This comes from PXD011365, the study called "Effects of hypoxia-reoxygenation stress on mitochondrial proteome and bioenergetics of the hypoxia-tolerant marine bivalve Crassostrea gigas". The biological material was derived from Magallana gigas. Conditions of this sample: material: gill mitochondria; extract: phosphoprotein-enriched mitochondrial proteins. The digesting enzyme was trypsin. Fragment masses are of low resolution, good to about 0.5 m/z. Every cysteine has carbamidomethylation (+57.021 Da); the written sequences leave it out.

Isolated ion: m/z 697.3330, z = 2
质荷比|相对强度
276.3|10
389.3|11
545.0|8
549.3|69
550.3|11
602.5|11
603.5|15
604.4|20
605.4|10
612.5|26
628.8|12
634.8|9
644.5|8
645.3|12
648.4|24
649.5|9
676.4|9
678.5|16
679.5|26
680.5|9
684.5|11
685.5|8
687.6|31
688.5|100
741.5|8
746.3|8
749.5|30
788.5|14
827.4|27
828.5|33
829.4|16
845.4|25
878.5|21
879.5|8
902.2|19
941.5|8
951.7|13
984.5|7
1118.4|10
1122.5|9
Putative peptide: GLTDEETVCLTR
Est. probability: 0.99
Modifications: only the fixed ones; Elemental formula: C56H96N16O23S; Calculated mass: 1392.6555 Da; Error: -2.9 ppm; Intensity explained: 58%; Bonds covered: 8 of 11; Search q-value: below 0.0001; Neutral mass: 1392.651 Da
Labelled peaks:
m/z 276.3: y2
m/z 389.3: y3
m/z 549.3: y4
m/z 550.3: y4 isotope
m/z 603.5: y10-H2O++
m/z 612.5: y10++
m/z 645.3: b6
m/z 648.4: y5
m/z 649.5: y5 isotope
m/z 688.5: prec-H2O++
m/z 746.3: b7
m/z 749.5: y6
m/z 827.4: b8-H2O
m/z 845.4: b8
m/z 878.5: y7
m/z 879.5: y7 isotope
m/z 1118.4: b10
m/z 1122.5: y9